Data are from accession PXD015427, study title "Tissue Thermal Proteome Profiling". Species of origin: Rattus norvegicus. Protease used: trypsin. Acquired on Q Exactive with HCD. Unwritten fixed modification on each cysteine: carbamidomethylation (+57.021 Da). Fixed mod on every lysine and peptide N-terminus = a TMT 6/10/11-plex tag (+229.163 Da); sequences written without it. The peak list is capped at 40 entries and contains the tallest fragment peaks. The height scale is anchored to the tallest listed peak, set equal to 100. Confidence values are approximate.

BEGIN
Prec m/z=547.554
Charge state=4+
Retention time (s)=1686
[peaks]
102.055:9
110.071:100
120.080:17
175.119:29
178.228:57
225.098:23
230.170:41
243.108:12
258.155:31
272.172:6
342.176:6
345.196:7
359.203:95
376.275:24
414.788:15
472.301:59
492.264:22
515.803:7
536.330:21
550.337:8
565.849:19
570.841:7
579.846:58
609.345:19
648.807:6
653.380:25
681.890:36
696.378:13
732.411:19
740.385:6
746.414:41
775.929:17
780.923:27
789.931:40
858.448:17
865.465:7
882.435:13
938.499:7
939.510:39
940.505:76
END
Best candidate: KIQDQSFGESHIPSR (99%)
PTMs: only the fixed ones
Formula: C90[13C]8H157N25[15N]2O29
Organism: Rattus norvegicus
Labelled peaks: 102.055 [E immonium] | 110.071 [H immonium] | 120.080 [F immonium] | 175.119 [y1] | 225.098 [internal SH] | 230.170 [cleaved tag] | 342.176 [y3-NH3] | 359.203 [y3] | 414.788 [b3++] | 472.301 [b4++] | 536.330 [b5++] | 570.841 [b6-H2O++] | 579.846 [b6++] | 609.345 [y5] | 653.380 [b7++] | 681.890 [b8++] | 696.378 [y6] | 746.414 [b9++] | 780.923 [b10-H2O++] | 789.931 [b10++] | 882.435 [y8]